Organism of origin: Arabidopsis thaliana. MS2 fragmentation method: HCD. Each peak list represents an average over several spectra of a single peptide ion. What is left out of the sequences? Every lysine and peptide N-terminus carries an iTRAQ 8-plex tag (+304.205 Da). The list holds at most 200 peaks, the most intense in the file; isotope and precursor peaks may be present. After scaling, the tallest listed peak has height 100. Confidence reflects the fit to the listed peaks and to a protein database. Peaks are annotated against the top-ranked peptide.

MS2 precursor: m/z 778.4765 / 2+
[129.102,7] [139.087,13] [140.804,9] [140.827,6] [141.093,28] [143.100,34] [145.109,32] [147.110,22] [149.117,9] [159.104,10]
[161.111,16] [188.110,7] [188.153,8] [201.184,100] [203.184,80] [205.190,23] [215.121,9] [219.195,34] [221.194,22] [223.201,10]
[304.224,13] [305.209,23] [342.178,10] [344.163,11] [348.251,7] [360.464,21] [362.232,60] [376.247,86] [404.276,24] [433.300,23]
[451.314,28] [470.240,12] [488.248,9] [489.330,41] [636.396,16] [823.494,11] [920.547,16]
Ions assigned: 451.31: y1 +K, 823.49: y4 +PFQ, 920.55: y5 +P, 376.25: b1 +A, 489.33: b2 +L, 636.40: b3 +F, 433.30: y1-H2O, 348.25: a1, 342.18: int FPP, 470.24: int PPFQ, 305.21: intact tag
Interpretation: ALFPPFQK (confidence 99%)
Modifications: only the fixed ones
Calculated mass: 1554.9384 Da
Matched intensity: 31%
Protein's organism: Arabidopsis thaliana